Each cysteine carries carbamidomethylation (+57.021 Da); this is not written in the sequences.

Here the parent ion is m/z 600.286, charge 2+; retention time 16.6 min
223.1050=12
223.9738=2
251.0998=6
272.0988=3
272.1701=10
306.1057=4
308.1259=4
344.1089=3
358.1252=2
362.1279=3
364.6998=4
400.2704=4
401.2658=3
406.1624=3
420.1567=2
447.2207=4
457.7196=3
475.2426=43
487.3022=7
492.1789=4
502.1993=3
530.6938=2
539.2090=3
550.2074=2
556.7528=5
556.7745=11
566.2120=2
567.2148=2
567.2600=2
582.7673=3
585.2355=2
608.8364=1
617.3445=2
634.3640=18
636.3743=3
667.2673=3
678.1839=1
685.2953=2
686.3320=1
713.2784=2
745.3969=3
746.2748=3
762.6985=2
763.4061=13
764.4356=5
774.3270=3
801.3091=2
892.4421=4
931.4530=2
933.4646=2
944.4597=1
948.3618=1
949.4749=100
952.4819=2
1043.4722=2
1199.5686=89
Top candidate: SYGEEFSKPR
Est. probability: 0.99
Runners-up: none
Mods: none | Molecular formula: C53H78N14O18 | Monoisotopic mass: 1198.5619 Da | Intensity explained: 77% | Bond coverage: 8 of 9 | Protein: DNA topoisomerase 1 (topA, A5FIU3) | Measured neutral mass: 1198.557 Da | Stretches of unproven order: P9-R10
Peaks accounted for: a2 (223.11), b2 (251.10), y2 (272.17), b3 (308.13), y3 (400.27), EEF internal (406.16), y8++ (475.24), y4 (487.30), y9++ (556.77), b5 (566.21), y5-NH3 (617.34), y5 (634.36), b6 (713.28), y6-H2O (745.40), y6 (763.41), y7 (892.44), y8-H2O (931.45), y8 (949.47), precursor (1199.57)

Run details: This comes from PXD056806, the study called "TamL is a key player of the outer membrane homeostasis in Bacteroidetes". The sample was obtained from Flavobacterium johnsoniae. Experimental condition: medium: CYE medium. For digestion, trypsin was used. MS used: timsTOF Pro.